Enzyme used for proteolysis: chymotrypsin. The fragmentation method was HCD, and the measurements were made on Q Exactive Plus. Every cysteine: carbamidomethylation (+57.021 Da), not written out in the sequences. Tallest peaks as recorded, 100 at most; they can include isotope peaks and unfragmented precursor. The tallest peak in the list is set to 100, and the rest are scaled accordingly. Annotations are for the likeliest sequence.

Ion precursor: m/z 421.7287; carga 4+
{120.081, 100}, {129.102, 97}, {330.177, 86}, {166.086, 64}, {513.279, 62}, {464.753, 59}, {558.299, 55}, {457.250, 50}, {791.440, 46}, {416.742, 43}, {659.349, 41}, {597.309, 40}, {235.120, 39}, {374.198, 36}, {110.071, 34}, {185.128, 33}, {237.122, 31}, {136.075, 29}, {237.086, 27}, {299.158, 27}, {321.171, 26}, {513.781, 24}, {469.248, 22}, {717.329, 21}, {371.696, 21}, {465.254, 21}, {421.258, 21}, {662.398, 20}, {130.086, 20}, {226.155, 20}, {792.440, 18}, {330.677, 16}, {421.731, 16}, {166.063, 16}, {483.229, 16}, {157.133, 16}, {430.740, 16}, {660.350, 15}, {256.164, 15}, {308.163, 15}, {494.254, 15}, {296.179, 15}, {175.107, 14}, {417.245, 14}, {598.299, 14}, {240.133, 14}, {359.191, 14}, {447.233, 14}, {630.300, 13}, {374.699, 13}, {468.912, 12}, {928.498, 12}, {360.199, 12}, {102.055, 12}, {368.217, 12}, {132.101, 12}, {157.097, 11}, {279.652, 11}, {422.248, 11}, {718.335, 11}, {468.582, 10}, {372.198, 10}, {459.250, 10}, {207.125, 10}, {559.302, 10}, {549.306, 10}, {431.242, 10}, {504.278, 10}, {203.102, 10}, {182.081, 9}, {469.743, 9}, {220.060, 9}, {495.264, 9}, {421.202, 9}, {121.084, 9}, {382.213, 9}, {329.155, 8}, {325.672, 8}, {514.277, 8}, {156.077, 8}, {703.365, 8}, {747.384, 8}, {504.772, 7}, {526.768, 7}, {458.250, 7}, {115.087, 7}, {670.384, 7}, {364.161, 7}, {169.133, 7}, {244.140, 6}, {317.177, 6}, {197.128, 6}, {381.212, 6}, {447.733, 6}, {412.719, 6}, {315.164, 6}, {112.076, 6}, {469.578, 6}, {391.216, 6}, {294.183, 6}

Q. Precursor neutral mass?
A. First m/z − 1.00728, then × 4: 1682.886 Da.

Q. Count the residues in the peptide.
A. 14 residues in total.

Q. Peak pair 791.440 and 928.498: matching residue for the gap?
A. Delta = 137.058; match: histidine (H) (residue mass 137.059).

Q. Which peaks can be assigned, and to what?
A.
- 102.055: E immonium
- 110.071: H immonium
- 120.081: F immonium
- 121.084: F immonium isotope
- 157.097: b3-H2O^2
- 166.086: y1
- 175.107: a2
- 203.102: b2
- 321.171: b6-H2O^2
- 329.155: int(RGD)
- 330.177: b6^2
- 330.677: b6^2 isotope
- 364.161: int(PHE)
- 421.731: precursor^4
- 447.233: b8^2
- 447.733: b8^2 isotope
- 457.250: int(KRGD)
- 458.250: int(KRGD) isotope
- 464.753: y7^2
- 465.254: y7^2 isotope
- 469.248: b12^3
- 469.578: b12^3 isotope
- 504.278: y8-H2O^2
- 513.279: y8^2
- 513.781: y8^2 isotope
- 659.349: b6
- 660.350: b6 isotope
- 662.398: y5
- 703.365: b12^2
- 747.384: int(PHELRN)
- 791.440: y6
- 792.440: y6 isotope
- 928.498: y7

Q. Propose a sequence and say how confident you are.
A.
- TTKRGDPHELRNIF, 0.99

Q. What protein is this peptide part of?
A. Electrogenic aspartate/glutamate antiporter SLC25A12, mitochondrial (SLC25A12, O75746), residues 7 to 20.

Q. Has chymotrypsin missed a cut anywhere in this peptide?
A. Count: 1. Location: after L10.